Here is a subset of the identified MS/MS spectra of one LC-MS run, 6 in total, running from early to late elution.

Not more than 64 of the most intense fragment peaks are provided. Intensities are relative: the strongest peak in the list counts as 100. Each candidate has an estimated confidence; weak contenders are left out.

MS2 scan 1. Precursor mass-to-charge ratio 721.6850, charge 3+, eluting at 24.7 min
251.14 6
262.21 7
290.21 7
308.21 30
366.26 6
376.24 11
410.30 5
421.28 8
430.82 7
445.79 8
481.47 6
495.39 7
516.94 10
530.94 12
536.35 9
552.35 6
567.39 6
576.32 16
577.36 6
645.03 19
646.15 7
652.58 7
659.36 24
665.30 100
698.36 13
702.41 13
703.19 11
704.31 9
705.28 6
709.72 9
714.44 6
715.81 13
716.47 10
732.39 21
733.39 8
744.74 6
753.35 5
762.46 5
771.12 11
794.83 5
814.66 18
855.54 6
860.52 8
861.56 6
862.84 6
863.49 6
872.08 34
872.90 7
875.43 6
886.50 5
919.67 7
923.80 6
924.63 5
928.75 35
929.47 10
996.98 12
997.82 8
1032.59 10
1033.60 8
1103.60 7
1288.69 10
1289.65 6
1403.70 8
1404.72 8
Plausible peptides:
  AVHLDSHN[Deamidated]GGAAGDKGVSINDK (98%)
Ion assignments:
251.14 6 ?
262.21 7 y2
290.21 7 b3-H2O
308.21 30 b3
366.26 6 ?
376.24 11 y3
410.30 5 ?
421.28 8 b4
430.82 7 y8++
445.79 8 ?
481.47 6 ?
495.39 7 b10++
516.94 10 y10++
530.94 12 b11++
536.35 9 b5
552.35 6 y11++
567.39 6 ?
576.32 16 y5
577.36 6 y5 iso1
645.03 19 y14++
646.15 7 ?
652.58 7 b14++
659.36 24 ?
665.30 100 y20+++
698.36 13 y21+++
702.41 13 y15++
703.19 11 ?
704.31 9 ?
705.28 6 ?
709.72 9 ?
714.44 6 y7-H2O
715.81 13 precursor-H2O+++
716.47 10 b15++
732.39 21 y7
733.39 8 y7 iso1
744.74 6 ?
753.35 5 ?
762.46 5 ?
771.12 11 y16++
794.83 5 ?
814.66 18 y17++
855.54 6 ?
860.52 8 y8
861.56 6 ?
862.84 6 ?
863.49 6 ?
872.08 34 y18++
872.90 7 ?
875.43 6 b8
886.50 5 ?
919.67 7 ?
923.80 6 ?
924.63 5 ?
928.75 35 y19++
929.47 10 ?
996.98 12 y20++
997.82 8 ?
1032.59 10 y10
1033.60 8 ?
1103.60 7 y11
1288.69 10 y14
1289.65 6 y14 iso1
1403.70 8 y15
1404.72 8 y15 iso1

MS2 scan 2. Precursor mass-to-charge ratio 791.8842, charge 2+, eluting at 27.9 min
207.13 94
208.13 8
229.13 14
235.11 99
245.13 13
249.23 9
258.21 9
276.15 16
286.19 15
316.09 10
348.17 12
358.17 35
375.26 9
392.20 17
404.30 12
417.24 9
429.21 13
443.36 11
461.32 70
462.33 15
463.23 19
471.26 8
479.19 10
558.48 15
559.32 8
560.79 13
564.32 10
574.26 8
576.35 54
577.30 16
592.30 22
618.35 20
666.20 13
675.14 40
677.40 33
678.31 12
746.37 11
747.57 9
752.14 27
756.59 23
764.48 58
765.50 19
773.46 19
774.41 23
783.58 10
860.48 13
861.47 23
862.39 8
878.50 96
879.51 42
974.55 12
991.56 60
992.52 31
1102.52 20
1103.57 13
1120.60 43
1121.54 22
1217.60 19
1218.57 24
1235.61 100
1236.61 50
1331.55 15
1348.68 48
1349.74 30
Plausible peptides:
  AYLDELNSTN[Deamidated]GKEK (98%)
Ion assignments:
207.13 94 a2
208.13 8 ?
229.13 14 ?
235.11 99 b2
245.13 13 ?
249.23 9 ?
258.21 9 y2-H2O
276.15 16 y2
286.19 15 ?
316.09 10 ?
348.17 12 b3
358.17 35 ?
375.26 9 ?
392.20 17 ?
404.30 12 y3
417.24 9 ?
429.21 13 ?
443.36 11 y4-H2O
461.32 70 y4
462.33 15 y4 iso1
463.23 19 b4
471.26 8 ?
479.19 10 ?
558.48 15 ?
559.32 8 ?
560.79 13 y10++
564.32 10 a5
574.26 8 b5-H2O
576.35 54 y5
577.30 16 y5 iso1
592.30 22 b5
618.35 20 y11++
666.20 13 ?
675.14 40 y12++
677.40 33 y6
678.31 12 y6 iso1
746.37 11 y7-H2O
747.57 9 ?
752.14 27 ?
756.59 23 y13++
764.48 58 y7
765.50 19 y7 iso1
773.46 19 ?
774.41 23 ?
783.58 10 ?
860.48 13 y8-H2O
861.47 23 y8-NH3
862.39 8 y8-NH3 iso1
878.50 96 y8
879.51 42 y8 iso1
974.55 12 y9-NH3
991.56 60 y9
992.52 31 y9 iso1
1102.52 20 ?
1103.57 13 ?
1120.60 43 y10
1121.54 22 y10 iso1
1217.60 19 y11-H2O
1218.57 24 y11-NH3
1235.61 100 y11
1236.61 50 y11 iso1
1331.55 15 ?
1348.68 48 y12
1349.74 30 y12 iso1

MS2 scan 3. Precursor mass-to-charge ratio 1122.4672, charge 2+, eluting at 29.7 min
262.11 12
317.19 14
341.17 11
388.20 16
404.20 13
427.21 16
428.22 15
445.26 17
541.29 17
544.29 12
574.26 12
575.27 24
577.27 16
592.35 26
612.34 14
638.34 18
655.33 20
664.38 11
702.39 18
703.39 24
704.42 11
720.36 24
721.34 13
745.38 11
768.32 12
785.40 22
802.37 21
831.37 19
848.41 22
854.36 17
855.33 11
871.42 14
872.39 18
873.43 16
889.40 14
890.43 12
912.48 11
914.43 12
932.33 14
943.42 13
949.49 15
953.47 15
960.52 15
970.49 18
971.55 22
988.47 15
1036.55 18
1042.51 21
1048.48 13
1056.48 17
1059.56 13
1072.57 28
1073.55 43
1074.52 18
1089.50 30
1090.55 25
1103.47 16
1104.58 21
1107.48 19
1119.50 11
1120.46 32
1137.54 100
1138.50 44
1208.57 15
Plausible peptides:
  DSNAGFQQTSAPQSNNNM[Oxidation]SVM (98%)
Ion assignments:
262.11 12 ?
317.19 14 b3
341.17 11 ?
388.20 16 b4
404.20 13 ?
427.21 16 b5-H2O
428.22 15 ?
445.26 17 b5
541.29 17 ?
544.29 12 ?
574.26 12 b6-H2O
575.27 24 b6-NH3
577.27 16 ?
592.35 26 b6
612.34 14 ?
638.34 18 ?
655.33 20 ?
664.38 11 ?
702.39 18 b7-H2O
703.39 24 b7-NH3
704.42 11 b7-NH3 iso1
720.36 24 b7
721.34 13 b7 iso1
745.38 11 ?
768.32 12 ?
785.40 22 ?
802.37 21 ?
831.37 19 b8-NH3
848.41 22 b8
854.36 17 ?
855.33 11 ?
871.42 14 ?
872.39 18 ?
873.43 16 ?
889.40 14 ?
890.43 12 ?
912.48 11 y8
914.43 12 ?
932.33 14 ?
943.42 13 ?
949.49 15 b9
953.47 15 ?
960.52 15 ?
970.49 18 ?
971.55 22 ?
988.47 15 ?
1036.55 18 b10
1042.51 21 ?
1048.48 13 ?
1056.48 17 ?
1059.56 13 ?
1072.57 28 ?
1073.55 43 ?
1074.52 18 ?
1089.50 30 b11-H2O
1090.55 25 ?
1103.47 16 ?
1104.58 21 ?
1107.48 19 b11
1119.50 11 y10-H2O
1120.46 32 y10-NH3
1137.54 100 y10
1138.50 44 y10 iso1
1208.57 15 y11

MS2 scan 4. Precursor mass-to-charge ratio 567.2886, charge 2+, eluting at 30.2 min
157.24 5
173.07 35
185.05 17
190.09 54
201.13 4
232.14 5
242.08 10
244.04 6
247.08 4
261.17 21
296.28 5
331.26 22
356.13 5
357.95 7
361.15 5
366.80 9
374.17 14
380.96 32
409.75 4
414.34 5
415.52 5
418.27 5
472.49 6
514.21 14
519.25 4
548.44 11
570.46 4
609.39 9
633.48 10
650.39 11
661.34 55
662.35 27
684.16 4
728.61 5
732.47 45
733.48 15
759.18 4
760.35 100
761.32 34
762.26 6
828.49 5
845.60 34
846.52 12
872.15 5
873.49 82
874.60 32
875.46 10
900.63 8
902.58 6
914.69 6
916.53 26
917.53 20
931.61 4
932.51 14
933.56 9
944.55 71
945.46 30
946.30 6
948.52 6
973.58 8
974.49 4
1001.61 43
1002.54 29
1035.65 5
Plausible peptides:
  RGDGQFVLAGN (99%)
Ion assignments:
157.24 5 ?
173.07 35 y2-NH3
185.05 17 ?
190.09 54 y2
201.13 4 ?
232.14 5 ?
242.08 10 ?
244.04 6 y3-NH3
247.08 4 ?
261.17 21 y3
296.28 5 ?
331.26 22 b6++
356.13 5 y4-H2O
357.95 7 ?
361.15 5 ?
366.80 9 ?
374.17 14 y4
380.96 32 b7++
409.75 4 ?
414.34 5 ?
415.52 5 ?
418.27 5 ?
472.49 6 ?
514.21 14 b5
519.25 4 ?
548.44 11 ?
570.46 4 ?
609.39 9 ?
633.48 10 ?
650.39 11 ?
661.34 55 b6
662.35 27 b6 iso1
684.16 4 ?
728.61 5 ?
732.47 45 ?
733.48 15 ?
759.18 4 ?
760.35 100 b7
761.32 34 b7 iso1
762.26 6 ?
828.49 5 ?
845.60 34 ?
846.52 12 ?
872.15 5 ?
873.49 82 b8
874.60 32 b8 iso1
875.46 10 ?
900.63 8 ?
902.58 6 y9-H2O
914.69 6 ?
916.53 26 a9
917.53 20 ?
931.61 4 ?
932.51 14 ?
933.56 9 ?
944.55 71 b9
945.46 30 b9 iso1
946.30 6 ?
948.52 6 ?
973.58 8 a10
974.49 4 ?
1001.61 43 b10
1002.54 29 b10 iso1
1035.65 5 ?

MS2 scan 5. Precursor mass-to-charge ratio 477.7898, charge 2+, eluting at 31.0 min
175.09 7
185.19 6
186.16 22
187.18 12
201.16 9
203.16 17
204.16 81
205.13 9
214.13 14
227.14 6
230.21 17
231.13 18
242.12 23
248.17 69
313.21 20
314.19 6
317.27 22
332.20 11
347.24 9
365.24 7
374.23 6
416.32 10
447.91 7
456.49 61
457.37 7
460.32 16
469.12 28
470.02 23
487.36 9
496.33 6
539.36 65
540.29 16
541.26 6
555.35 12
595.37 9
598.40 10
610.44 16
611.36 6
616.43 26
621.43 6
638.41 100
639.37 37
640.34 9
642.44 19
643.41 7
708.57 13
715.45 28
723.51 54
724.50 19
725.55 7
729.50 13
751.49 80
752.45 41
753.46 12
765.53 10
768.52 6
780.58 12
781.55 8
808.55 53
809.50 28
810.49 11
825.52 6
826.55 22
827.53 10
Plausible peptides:
  [Carbamyl]-LRPEVLGK (85%)
Ion assignments:
175.09 7 ?
185.19 6 ?
186.16 22 y2-H2O
187.18 12 ?
201.16 9 ?
203.16 17 ?
204.16 81 y2
205.13 9 ?
214.13 14 ?
227.14 6 ?
230.21 17 ?
231.13 18 ?
242.12 23 ?
248.17 69 ?
313.21 20 b2
314.19 6 ?
317.27 22 y3
332.20 11 ?
347.24 9 ?
365.24 7 ?
374.23 6 ?
416.32 10 y4
447.91 7 ?
456.49 61 ?
457.37 7 ?
460.32 16 ?
469.12 28 precursor-H2O++
470.02 23 ?
487.36 9 ?
496.33 6 ?
539.36 65 b4
540.29 16 b4 iso1
541.26 6 ?
555.35 12 ?
595.37 9 ?
598.40 10 ?
610.44 16 a5
611.36 6 ?
616.43 26 ?
621.43 6 b5-NH3
638.41 100 b5
639.37 37 b5 iso1
640.34 9 ?
642.44 19 y6
643.41 7 y6 iso1
708.57 13 ?
715.45 28 ?
723.51 54 ?
724.50 19 ?
725.55 7 ?
729.50 13 ?
751.49 80 b6
752.45 41 b6 iso1
753.46 12 ?
765.53 10 ?
768.52 6 ?
780.58 12 ?
781.55 8 ?
808.55 53 b7
809.50 28 b7 iso1
810.49 11 ?
825.52 6 ?
826.55 22 ?
827.53 10 ?

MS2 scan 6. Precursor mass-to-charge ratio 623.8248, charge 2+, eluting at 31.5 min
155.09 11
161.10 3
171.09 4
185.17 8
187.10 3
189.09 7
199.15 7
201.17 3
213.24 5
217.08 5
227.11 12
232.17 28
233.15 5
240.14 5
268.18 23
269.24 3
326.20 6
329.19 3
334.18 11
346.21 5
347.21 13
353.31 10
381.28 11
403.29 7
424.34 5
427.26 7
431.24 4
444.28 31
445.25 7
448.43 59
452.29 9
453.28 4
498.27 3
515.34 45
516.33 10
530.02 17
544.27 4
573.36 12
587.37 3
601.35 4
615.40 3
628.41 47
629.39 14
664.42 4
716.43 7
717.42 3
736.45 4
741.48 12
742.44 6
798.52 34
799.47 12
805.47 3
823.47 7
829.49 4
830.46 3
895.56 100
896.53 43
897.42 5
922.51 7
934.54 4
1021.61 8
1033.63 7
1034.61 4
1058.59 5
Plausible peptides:
  STYPGLIAPN[Deamidated]GR (90%)
Ion assignments:
155.09 11 ?
161.10 3 a2
171.09 4 b2-H2O
185.17 8 ?
187.10 3 ?
189.09 7 b2
199.15 7 ?
201.17 3 ?
213.24 5 ?
217.08 5 ?
227.11 12 ?
232.17 28 y2
233.15 5 ?
240.14 5 ?
268.18 23 ?
269.24 3 ?
326.20 6 ?
329.19 3 y3-H2O
334.18 11 b3-H2O
346.21 5 ?
347.21 13 y3
353.31 10 ?
381.28 11 ?
403.29 7 ?
424.34 5 ?
427.26 7 y4-NH3
431.24 4 b4-H2O
444.28 31 y4
445.25 7 y4 iso1
448.43 59 y9++
452.29 9 ?
453.28 4 ?
498.27 3 y5-NH3
515.34 45 y5
516.33 10 y5 iso1
530.02 17 y10++
544.27 4 ?
573.36 12 ?
587.37 3 ?
601.35 4 b6-H2O
615.40 3 ?
628.41 47 y6
629.39 14 y6 iso1
664.42 4 ?
716.43 7 ?
717.42 3 ?
736.45 4 ?
741.48 12 y7
742.44 6 y7 iso1
798.52 34 y8
799.47 12 y8 iso1
805.47 3 ?
823.47 7 ?
829.49 4 ?
830.46 3 ?
895.56 100 y9
896.53 43 y9 iso1
897.42 5 ?
922.51 7 ?
934.54 4 ?
1021.61 8 ?
1033.63 7 ?
1034.61 4 ?
1058.59 5 y10

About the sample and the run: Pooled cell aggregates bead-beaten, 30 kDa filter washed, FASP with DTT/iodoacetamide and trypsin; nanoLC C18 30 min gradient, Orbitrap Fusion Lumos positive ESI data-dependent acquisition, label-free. Sample details: organism: enrichment culture (Acetobacterium wieringae and Comamonas sp.); material: cells; medium: H2/bicarbonate minimal medium; treatment: no isoprene; time: 10 days. The protease used was trypsin. Mass spectrometer Orbitrap Fusion Lumos, fragmentation HCD. MS2 resolution: low (0.5 m/z tolerance).